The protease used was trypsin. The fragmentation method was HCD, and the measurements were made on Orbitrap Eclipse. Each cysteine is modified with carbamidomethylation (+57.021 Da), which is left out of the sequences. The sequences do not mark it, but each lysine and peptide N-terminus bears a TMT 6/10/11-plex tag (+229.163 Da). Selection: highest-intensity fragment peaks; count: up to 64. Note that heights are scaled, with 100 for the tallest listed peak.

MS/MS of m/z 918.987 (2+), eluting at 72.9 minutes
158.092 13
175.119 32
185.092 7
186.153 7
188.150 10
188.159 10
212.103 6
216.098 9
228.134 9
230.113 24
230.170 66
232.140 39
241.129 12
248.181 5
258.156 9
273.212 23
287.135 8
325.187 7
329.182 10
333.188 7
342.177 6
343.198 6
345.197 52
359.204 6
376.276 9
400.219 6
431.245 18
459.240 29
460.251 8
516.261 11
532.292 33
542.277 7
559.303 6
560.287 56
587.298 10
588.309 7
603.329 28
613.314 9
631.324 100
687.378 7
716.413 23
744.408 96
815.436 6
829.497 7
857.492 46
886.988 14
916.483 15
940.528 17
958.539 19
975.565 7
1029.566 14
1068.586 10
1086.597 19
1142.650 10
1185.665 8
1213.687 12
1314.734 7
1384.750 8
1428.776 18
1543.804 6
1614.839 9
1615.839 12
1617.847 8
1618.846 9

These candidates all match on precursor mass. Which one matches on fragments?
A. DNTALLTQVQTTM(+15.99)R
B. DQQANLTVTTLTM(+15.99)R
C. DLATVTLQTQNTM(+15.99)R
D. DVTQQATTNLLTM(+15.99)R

A = DNTALLTQVQTTM(+15.99)R.

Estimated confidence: 99%
Matched peaks:
ion	m/z
b4	631.32
b5	744.41
intact tag	230.17
b3	560.29
b1	345.20
b6	857.49
a3	532.29
y1	175.12
b2	459.24
a4	603.33
int TQ	230.11
a5	716.41
b7	958.54
b8	1086.60
a2	431.25
y13-CH4SO	1428.78
b7-H2O	940.53
y8-CH4SO	916.48
prec-CH4SO++	886.99
y9-CH4SO	1029.57
y1-NH3	158.09
y11-CH4SO	1213.69
int TQV	329.18
y10-CH4SO	1142.65
b8-H2O	1068.59
y2-CH4SO	258.16
int NT	216.10
b4-H2O	613.31
int QV	228.13
b9	1185.67
int NTA	287.14
y4-CH4SO	460.25
a6	829.50
y6-CH4SO	687.38
b3-H2O	542.28
y5-CH4SO	588.31
int LTQ-H2O	325.19
y12-CH4SO	1314.73
int LTQ	343.20
int TQ-H2O	212.10
y7-CH4SO	815.44
int NTAL	400.22
y3-CH4SO	359.20